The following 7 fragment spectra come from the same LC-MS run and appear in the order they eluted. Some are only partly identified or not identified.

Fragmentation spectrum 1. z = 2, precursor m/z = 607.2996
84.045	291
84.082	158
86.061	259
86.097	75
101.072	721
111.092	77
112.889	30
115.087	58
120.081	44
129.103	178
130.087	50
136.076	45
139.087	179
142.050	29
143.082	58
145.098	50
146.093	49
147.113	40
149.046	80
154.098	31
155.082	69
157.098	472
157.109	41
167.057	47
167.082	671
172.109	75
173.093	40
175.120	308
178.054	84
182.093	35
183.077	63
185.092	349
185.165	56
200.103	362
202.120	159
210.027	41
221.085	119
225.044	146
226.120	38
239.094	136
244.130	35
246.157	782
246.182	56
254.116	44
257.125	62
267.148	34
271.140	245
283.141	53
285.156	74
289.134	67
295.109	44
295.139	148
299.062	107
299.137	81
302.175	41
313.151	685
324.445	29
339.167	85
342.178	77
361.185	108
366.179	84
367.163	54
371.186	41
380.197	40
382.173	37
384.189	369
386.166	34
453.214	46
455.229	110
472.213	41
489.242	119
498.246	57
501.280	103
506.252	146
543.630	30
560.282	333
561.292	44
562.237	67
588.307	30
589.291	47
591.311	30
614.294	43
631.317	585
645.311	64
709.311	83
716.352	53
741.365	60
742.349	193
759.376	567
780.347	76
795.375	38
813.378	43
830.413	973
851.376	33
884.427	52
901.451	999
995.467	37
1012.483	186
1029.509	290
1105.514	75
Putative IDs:
1. (ac)-AAQAAQAAQDAR (prob. 0.80)
Annotation: immonium Q-17 = 84.05, a1 = 86.06, immonium Q = 101.07, internal AA-28 = 115.09, internal AA = 143.08, a2 = 157.10, y1-18 = 157.11, b2-18 = 167.08, internal AQ-28 = 172.11, y1 = 175.12, b2 = 185.09, internal AQ = 200.10, y2 = 246.16, internal AQA = 271.14, a3 = 285.16, b3-18 = 295.14, b3 = 313.15, internal AQAA = 342.18, y3 = 361.19, b4-18 = 366.18, b4-17 = 367.16, y7-18(2+) = 371.19, b4 = 384.19, internal AAQD = 386.17, b5 = 455.23, y4-17 = 472.21, y4 = 489.24, y10-18(2+) = 506.25, y5 = 560.28, y6-17 = 614.29, y6 = 631.32, y7-18 = 741.37, y7-17 = 742.35, y7 = 759.38, y8 = 830.41, y9-17 = 884.43, y9 = 901.45, y10-17 = 1012.48, y10 = 1029.51

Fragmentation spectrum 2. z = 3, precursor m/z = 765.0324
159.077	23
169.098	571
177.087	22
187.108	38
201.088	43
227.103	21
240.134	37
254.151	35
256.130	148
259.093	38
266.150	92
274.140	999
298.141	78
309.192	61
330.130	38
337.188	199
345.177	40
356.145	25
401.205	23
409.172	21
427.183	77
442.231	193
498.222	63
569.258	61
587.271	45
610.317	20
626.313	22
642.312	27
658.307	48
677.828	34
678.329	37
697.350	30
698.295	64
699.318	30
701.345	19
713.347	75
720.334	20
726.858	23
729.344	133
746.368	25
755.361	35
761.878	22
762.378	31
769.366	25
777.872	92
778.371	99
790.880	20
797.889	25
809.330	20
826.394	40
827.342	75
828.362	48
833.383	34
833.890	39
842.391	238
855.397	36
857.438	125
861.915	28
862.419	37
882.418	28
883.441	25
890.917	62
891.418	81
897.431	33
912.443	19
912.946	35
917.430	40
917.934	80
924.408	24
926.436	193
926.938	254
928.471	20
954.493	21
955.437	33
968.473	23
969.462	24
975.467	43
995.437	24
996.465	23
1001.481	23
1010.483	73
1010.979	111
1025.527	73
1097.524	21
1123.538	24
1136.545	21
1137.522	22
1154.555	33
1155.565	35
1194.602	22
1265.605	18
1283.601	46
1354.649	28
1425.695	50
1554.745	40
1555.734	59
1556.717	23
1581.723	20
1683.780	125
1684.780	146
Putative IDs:
1. KE(me)EGEAAKPAEEAAEEPAPAPAS (prob. 0.40)
2. KEE(me)GEAAKPAEEAAEEPAPAPAS (prob. 0.35)
3. KEEGE(me)AAKPAEEAAEEPAPAPAS (prob. 0.10)
4. K(me)EEGEAAKPAEEAAEEPAPAPAS (prob. 0.05)
Too few site-determining ions to place the modification firmly.
Annotation for the first candidate: y2-18 = 159.08, internal PA = 169.10, y2 = 177.09, internal EA = 201.09, internal EP = 227.10, internal APA = 240.13, b2-18 = 254.15, y3-18 = 256.13, internal EE = 259.09, internal PAP = 266.15, y3 = 274.14, internal PAE = 298.14, internal E(me)EG = 330.13, internal PAPA = 337.19, y4 = 345.18, internal EEP = 356.15, b3 = 401.21, internal PAEE = 427.18, y5 = 442.23, internal PAEEA = 498.22, b5-18 = 569.26, b5 = 587.27, y7 = 610.32, b12(2+) = 642.31, b6 = 658.31, b13(2+) = 677.83, b13(2+)+i = 678.33, a7 = 701.35, b14(2+) = 713.35, b7 = 729.34, b15(2+) = 777.87, b15(2+)+i = 778.37, b16-18(2+) = 833.38, b16-18(2+)+i = 833.89, b16(2+) = 842.39, b8 = 857.44, b17(2+) = 890.92, b17(2+)+i = 891.42, b18-18(2+) = 917.43, b18-18(2+)+i = 917.93, b18(2+) = 926.44, b18(2+)+i = 926.94, b9 = 954.49, b20-18(2+) = 1001.48, y11 = 1010.48, b10 = 1025.53, b12-18 = 1265.61, b12 = 1283.60, b13 = 1354.65, b14 = 1425.70, b15 = 1554.75, b16 = 1683.78, b16+i = 1684.78

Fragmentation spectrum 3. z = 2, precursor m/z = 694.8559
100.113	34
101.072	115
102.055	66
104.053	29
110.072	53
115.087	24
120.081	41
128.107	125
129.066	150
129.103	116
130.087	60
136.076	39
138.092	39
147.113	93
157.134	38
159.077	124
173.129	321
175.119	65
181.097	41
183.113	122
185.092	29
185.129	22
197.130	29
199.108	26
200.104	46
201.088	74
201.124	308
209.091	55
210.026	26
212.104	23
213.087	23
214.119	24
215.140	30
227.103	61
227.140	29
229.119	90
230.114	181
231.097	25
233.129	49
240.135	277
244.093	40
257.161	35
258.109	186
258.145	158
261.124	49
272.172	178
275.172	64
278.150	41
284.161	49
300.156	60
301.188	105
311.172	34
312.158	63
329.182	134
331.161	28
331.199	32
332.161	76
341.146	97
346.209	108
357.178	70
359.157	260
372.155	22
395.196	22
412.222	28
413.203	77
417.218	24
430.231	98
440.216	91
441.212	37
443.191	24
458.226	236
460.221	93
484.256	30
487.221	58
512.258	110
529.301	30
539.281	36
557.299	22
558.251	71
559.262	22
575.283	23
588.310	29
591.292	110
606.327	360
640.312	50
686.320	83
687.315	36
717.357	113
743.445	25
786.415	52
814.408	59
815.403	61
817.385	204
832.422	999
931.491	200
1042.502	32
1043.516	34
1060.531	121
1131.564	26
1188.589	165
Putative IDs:
1. VTGAEVPT(fo)PYAQK (prob. 0.90)
Theoretical neutral mass: 1387.6983 Da | Order taken from the database: V1-T2, P7-T8, P9-Y10
Annotation: immonium Q = 101.07, immonium E = 102.06, internal GA = 129.07, y1-18 = 129.10, y1-17 = 130.09, immonium Y = 136.08, y1 = 147.11, internal TG = 159.08, a2 = 173.13, b2-18 = 183.11, internal VP = 197.13, internal PT(fo)-28 = 199.11, internal AQ = 200.10, internal AE = 201.09, b2 = 201.12, internal PT(fo)-18 = 209.09, internal TGA-18 = 212.10, internal PT(fo) = 227.10, internal EV = 229.12, internal TGA = 230.11, internal PY-28 = 233.13, b3-18 = 240.14, y2-18 = 257.16, internal GAE = 258.11, b3 = 258.15, internal PY = 261.12, y2 = 275.17, internal AEV = 300.16, a4 = 301.19, b4-18 = 311.17, b4 = 329.18, internal PYA = 332.16, y3 = 346.21, internal GAEV = 357.18, internal TGAE = 359.16, a5 = 430.23, b5-18 = 440.22, b5 = 458.23, internal PYAQ = 460.22, internal PT(fo)PY = 487.22, a6 = 529.30, b6-18 = 539.28, b6 = 557.30, y5 = 606.33, internal PT(fo)PYAQ = 686.32, y6-18 = 717.36, y7-18 = 814.41, y7-17 = 815.40, y7 = 832.42, y8 = 931.49, b10 = 1043.52, y9 = 1060.53, y10 = 1131.56, y11 = 1188.59

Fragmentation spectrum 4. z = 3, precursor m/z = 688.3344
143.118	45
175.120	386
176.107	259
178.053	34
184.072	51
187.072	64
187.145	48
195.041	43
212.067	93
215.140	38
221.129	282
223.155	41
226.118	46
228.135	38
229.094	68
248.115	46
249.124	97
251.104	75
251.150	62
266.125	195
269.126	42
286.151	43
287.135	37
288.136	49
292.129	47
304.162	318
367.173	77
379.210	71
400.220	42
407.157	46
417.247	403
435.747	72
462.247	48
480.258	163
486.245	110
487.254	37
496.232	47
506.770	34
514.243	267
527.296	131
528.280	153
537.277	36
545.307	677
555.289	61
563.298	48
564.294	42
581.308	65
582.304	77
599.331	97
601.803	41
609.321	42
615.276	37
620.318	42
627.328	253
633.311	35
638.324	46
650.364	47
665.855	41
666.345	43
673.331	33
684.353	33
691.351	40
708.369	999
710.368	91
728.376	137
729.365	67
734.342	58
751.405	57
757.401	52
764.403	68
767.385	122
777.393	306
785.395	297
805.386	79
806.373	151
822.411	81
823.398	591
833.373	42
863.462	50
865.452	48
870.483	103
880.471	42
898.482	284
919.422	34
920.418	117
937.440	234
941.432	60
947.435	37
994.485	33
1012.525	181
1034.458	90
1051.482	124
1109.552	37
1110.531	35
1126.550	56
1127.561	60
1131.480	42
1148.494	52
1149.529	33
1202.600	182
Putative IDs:
1. FTGAHITGLNNNN(deam)YQIER (prob. 0.75)
2. FTGAHITGLNNN(deam)NYQIER (prob. 0.20)
Too few site-determining ions to place the modification firmly.
Annotation for the first candidate: y1 = 175.12, internal IT-28 = 187.15, internal IT = 215.14, a2 = 221.13, internal HI-28 = 223.16, internal LN = 228.14, internal NN = 229.09, b2 = 249.12, internal HI = 251.15, internal GAH = 266.13, y2-18 = 286.15, y2-17 = 287.14, b3-18 = 288.14, internal YQ = 292.13, y2 = 304.16, internal TGAH = 367.17, internal GAHI = 379.21, y3-17 = 400.22, internal N(deam)YQ = 407.16, y3 = 417.25, a5 = 486.25, b5-18 = 496.23, b10(2+) = 506.77, b5 = 514.24, y4-18 = 527.30, y4-17 = 528.28, y4 = 545.31, a6 = 599.33, b6-18 = 609.32, b6 = 627.33, y5 = 708.37, b7-18 = 710.37, b7 = 728.38, a8 = 757.40, b8-18 = 767.39, b8 = 785.40, y6-18 = 805.39, y6-17 = 806.37, y6 = 823.40, a9 = 870.48, b9-18 = 880.47, b9 = 898.48, y7-18 = 919.42, y7-17 = 920.42, y7 = 937.44, b10 = 1012.53, y8-17 = 1034.46, y8 = 1051.48, y9-17 = 1148.49

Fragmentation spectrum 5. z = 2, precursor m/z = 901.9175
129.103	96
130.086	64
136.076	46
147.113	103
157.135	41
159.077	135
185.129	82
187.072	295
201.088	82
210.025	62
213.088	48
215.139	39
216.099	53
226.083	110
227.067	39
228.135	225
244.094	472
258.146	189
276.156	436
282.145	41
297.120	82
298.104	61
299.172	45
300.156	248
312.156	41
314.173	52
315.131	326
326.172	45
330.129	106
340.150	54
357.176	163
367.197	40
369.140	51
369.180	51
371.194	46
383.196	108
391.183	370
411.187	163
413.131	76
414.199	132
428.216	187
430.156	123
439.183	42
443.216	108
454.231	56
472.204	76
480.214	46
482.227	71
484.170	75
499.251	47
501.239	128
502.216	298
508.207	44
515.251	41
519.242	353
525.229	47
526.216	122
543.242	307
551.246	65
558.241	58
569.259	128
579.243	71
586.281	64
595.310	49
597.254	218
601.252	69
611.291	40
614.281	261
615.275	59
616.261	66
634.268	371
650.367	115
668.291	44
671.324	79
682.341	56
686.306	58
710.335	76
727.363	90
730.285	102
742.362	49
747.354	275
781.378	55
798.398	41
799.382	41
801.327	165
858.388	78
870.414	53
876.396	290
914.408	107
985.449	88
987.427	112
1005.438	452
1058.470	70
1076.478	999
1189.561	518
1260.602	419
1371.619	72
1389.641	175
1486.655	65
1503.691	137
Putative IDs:
1. DALNEALAEELDQN(deam)EK (prob. 0.99)
Theoretical neutral mass: 1801.8218 Da | Order taken from the database: D1-A2
Annotation: y1-18 = 129.10, y1-17 = 130.09, y1 = 147.11, internal AL-28 = 157.14, a2 = 159.08, internal AL = 185.13, b2 = 187.07, internal EA = 201.09, internal NE-28 = 216.10, internal NE-18 = 226.08, internal LN = 228.14, internal NE = 244.09, y2-18 = 258.15, y2 = 276.16, b3-18 = 282.15, internal NEA-18 = 297.12, internal ALN = 299.17, b3 = 300.16, internal EAL = 314.17, internal NEA = 315.13, internal AEE = 330.13, internal LNE = 357.18, y3 = 391.18, b4 = 414.20, internal ALNE = 428.22, internal LAEE = 443.22, internal LDQN(deam) = 472.20, y4-17 = 502.22, a5 = 515.25, y4 = 519.24, b5-18 = 525.23, b5-17 = 526.22, b5 = 543.24, y10-18(2+) = 586.28, b6-17 = 597.25, b6 = 614.28, y5-18 = 616.26, y5 = 634.27, b7-17 = 710.34, b7 = 727.36, y6 = 747.35, b8-17 = 781.38, b8 = 798.40, y7-18 = 858.39, y7 = 876.40, y8-18 = 987.43, y8 = 1005.44, y9-18 = 1058.47, y9 = 1076.48, y10 = 1189.56, y11 = 1260.60, y12-18 = 1371.62, y12 = 1389.64, y13-17 = 1486.66, y13 = 1503.69

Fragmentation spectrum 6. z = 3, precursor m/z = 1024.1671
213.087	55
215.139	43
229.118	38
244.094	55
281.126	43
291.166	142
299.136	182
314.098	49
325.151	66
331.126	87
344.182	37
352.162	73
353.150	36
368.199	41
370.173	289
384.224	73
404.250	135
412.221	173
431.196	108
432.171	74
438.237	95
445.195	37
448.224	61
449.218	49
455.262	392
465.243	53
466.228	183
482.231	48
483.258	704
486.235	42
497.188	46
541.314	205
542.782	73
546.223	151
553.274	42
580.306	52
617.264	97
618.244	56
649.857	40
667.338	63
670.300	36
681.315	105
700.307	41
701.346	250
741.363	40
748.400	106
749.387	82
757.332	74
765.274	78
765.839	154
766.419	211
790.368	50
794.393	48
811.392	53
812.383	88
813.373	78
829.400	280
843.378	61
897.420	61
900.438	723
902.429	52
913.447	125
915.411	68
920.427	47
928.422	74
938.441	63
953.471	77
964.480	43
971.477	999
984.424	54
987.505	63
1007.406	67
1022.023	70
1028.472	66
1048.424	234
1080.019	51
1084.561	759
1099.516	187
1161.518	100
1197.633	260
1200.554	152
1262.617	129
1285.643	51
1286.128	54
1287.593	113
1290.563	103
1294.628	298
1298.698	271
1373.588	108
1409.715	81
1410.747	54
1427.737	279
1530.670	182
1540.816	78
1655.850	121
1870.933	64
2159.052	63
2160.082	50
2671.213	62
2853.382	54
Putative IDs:
1. APSNLPSVM(ox)N(deam)ATSQDIETLLAAQC(cam)HLGSK (prob. 0.95)
Theoretical neutral mass: 3069.4747 Da | Order taken from the database: A1-N4, G27-K29
Annotation: internal TL = 215.14, internal DI = 229.12, internal QD = 244.09, internal PSN-18 = 281.13, y3 = 291.17, internal PSN = 299.14, internal SQD = 331.13, internal IET = 344.18, b4-18 = 352.16, b4-17 = 353.15, b4 = 370.17, internal LAAQ = 384.22, y4 = 404.25, internal PSNL = 412.22, internal PSVM(ox) = 431.20, internal TSQD = 432.17, a5 = 455.26, b5-18 = 465.24, b5-17 = 466.23, b5 = 483.26, y9(2+) = 486.24, y5 = 541.31, y10(2+) = 542.78, internal PSVM(ox)N(deam) = 546.22, b6 = 580.31, internal PSVM(ox)N(deam)A = 617.26, y12(2+) = 649.86, b7 = 667.34, y6 = 701.35, b8-18 = 748.40, b8-17 = 749.39, b8 = 766.42, y7-18 = 811.39, y7-17 = 812.38, y7 = 829.40, y8 = 900.44, b9 = 913.45, y9-18 = 953.47, b10-64 = 964.48, y9 = 971.48, y19(2+) = 1022.02, b10 = 1028.47, y10 = 1084.56, b11 = 1099.52, y11 = 1197.63, b12 = 1200.55, y24-64(2+) = 1262.62, y24-17(2+) = 1286.13, b13 = 1287.59, y24(2+) = 1294.63, y12 = 1298.70, y13-18 = 1409.72, y13 = 1427.74, b15 = 1530.67, y14 = 1540.82, y15 = 1655.85, y17 = 1870.93

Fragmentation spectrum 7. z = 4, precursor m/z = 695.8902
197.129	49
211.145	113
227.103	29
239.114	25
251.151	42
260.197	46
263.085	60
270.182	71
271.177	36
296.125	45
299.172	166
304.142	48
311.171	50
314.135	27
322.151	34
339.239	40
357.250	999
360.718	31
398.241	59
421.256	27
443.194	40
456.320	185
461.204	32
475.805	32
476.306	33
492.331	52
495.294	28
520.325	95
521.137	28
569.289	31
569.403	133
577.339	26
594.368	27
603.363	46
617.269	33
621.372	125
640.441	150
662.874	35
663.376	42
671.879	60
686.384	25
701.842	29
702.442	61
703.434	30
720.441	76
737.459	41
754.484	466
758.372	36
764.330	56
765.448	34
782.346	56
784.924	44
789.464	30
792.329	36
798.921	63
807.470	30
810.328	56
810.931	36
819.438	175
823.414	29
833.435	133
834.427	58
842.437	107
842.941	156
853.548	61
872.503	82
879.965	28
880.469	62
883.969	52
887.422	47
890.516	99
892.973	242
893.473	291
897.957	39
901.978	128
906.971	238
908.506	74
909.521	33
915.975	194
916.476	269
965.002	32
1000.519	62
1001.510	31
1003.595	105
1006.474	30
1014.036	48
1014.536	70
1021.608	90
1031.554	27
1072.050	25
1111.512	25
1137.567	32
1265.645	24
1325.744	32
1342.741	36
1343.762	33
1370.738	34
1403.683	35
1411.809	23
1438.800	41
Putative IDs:
1. VGLLHTVSTLPSHPES(fo)FPVNALVPIK (prob. 0.85)
Theoretical neutral mass: 2779.5273 Da | Order taken from the database: V1-L3, L4-H5, T9-L10, P11-H13, P14-E15, I25-K26
Annotation: internal PV = 197.13, internal LP = 211.15, internal PE = 227.10, internal HT = 239.11, internal LH = 251.15, y2 = 260.20, b3 = 270.18, internal NAL = 299.17, internal PSH-18 = 304.14, internal PVN = 311.17, internal PSH = 322.15, y3-18 = 339.24, y3 = 357.25, internal VNAL = 398.24, internal GLLH = 421.26, y4 = 456.32, y9(2+) = 475.81, y9(2+)+i = 476.31, a5 = 492.33, internal PVNAL = 495.29, b5 = 520.33, y5 = 569.40, b6-18 = 603.36, b6 = 621.37, y6 = 640.44, b13-18(2+) = 662.87, b13-18(2+)+i = 663.38, b13(2+) = 671.88, b7 = 720.44, y7-17 = 737.46, y7 = 754.48, b15(2+) = 784.92, b8-18 = 789.46, b8 = 807.47, b16-18(2+) = 833.44, b16(2+) = 842.44, b16(2+)+i = 842.94, y8 = 853.55, y16(2+) = 880.47, b9-18 = 890.52, b17-18(2+) = 906.97, b17(2+) = 915.98, b17(2+)+i = 916.48, b10-18 = 1003.60, b19(2+) = 1014.04, b19(2+)+i = 1014.54, b10 = 1021.61, b13 = 1342.74, y13 = 1438.80

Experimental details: Source species: Fusarium graminearum. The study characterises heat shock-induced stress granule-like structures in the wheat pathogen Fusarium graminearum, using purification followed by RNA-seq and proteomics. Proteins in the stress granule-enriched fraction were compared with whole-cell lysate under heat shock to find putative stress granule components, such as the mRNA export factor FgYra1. Conditions of this sample: extract: stress granule-enriched fraction. Protease: trypsin. Mass spectrometer: Q Exactive.